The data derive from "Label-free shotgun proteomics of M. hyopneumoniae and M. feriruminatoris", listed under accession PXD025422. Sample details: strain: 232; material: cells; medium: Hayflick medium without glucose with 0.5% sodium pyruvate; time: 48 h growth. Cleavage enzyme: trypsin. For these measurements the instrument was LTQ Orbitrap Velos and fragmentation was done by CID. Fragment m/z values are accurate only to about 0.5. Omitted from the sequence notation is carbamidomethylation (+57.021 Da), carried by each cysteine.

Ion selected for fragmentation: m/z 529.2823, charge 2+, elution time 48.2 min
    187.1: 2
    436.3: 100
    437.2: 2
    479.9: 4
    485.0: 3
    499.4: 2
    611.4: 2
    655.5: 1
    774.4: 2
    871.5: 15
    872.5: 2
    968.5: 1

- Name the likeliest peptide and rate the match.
  * VSPYYITSK - 0.99

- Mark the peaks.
  y5 (611.4) | y7 (871.5) | y7 2+ (436.3) | y8 2+ (479.9) | b2 (187.1) | y7 M+1 (872.5)

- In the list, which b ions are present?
  b2.

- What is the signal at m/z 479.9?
  Ion y8 2+ is the peak at m/z 479.9: the last 8 residues (SPYYITSK), charge 2+.

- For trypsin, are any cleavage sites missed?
  None present.